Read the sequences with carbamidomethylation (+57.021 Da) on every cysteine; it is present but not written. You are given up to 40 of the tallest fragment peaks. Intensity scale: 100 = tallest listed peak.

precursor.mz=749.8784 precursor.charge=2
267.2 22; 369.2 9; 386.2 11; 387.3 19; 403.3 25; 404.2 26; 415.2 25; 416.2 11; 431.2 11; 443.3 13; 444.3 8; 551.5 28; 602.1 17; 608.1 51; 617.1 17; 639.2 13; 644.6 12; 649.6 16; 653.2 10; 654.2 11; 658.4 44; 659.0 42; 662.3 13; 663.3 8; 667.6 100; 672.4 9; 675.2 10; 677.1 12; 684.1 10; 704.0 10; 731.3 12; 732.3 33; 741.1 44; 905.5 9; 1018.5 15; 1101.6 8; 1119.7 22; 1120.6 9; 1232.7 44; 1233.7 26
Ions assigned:
267.2  y2 +TF
662.3  b6
905.5  b8 +DK
1018.5  b9 +L
1119.7  b10 +T
1232.7  b11 +L
617.1  b11^2+
667.6  b12^2+ +T
684.1  y12-H2O^2+
1101.6  b10-H2O
608.1  b11-H2O^2+
741.1  precursor-H2O^2+
1120.6  b10 M+1
1233.7  b11 M+1
Proposed peptides:
  NASEM[+15.9949]IDKLTLTF: very high
Modified residues: oxidation on M5; Molecular formula: C65H107N15O23S; Monoisotopic mass: 1497.7385 Da; Precursor error: +2.5 ppm; Protein match: ATP synthase F(1) complex subunit gamma, mitochondrial (ATP5F1C, P36542); Organism: Homo sapiens; Termini: one end was not made by the enzyme

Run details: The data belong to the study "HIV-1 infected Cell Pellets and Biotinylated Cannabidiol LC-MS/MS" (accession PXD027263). Sample origin: Homo sapiens. Conditions of this sample: strain: U1 (HIV-1 infected promonocytic cell line); material: cell lysate, PMA-differentiated monocyte-derived macrophages; treatment: biotinylated cannabidiol bait; extract: streptavidin pull-down, high salt wash (TNE300 + 0.1% NP40). Digestion enzyme: trypsin. Fragmentation by CID; spectra measured on Orbitrap Fusion. Fragment tolerance: 0.5 m/z.